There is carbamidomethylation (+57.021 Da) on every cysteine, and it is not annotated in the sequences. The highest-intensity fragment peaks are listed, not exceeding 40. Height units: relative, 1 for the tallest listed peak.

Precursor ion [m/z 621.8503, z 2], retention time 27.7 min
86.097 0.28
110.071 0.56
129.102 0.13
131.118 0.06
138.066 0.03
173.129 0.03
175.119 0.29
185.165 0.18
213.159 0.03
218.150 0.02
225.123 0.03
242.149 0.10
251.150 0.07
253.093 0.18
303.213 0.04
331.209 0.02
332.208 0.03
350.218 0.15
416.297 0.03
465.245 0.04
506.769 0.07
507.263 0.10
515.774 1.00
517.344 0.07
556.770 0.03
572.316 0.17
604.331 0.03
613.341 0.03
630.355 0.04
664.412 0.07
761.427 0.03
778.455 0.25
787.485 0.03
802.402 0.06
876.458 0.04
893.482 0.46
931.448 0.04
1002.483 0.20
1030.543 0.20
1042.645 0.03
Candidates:
1. VLHDNFTIKR, probability 99%
Modified residues: none; Calculated monoisotopic mass: 1241.6881 Da; Share of listed intensity explained: 83%; Backbone bonds with an ion: 9 of 9; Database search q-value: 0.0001; Residues the ladder does not order: none
What each peak is:
* 175.12 = y1+
* 303.21 = y2+
* 416.30 = y3+
* 517.34 = y4+
* 664.41 = y5+
* 778.46 = y6+
* 893.48 = y7+
* 1030.54 = y8+
* 515.77 = y8++
* 572.32 = y9++
* 213.16 = b2+
* 350.22 = b3+
* 465.25 = b4+
* 761.43 = y6-NH3+
* 876.46 = y7-NH3+
* 506.77 = y8-H2O++
* 507.26 = y8-NH3++
* 332.21 = b3-H2O+
* 185.17 = a2+
* 613.34 = precursor-NH3++
* 251.15 = internal LH
* 253.09 = internal HD
* 86.10 = immonium L/I
* 110.07 = immonium H
Another precursor seems to contribute: IQAEGDEAVGVR [z=2] - b2+ 242.15, y3+ 331.21, y6+ 630.36, y8+ 802.40, y9+ 931.45, y10+ 1002.48

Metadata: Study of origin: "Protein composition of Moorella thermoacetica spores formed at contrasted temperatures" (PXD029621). Sample source (organism): Moorella thermoacetica ATCC 39073. Sample conditions: strain: ATCC 39073; material: spores; treatment: sporulation at 55 °C; medium: meat liver agar; extract: total spore protein extract. The enzyme used for digestion was trypsin. Spectra from Exactive Plus, fragmentation method HCD.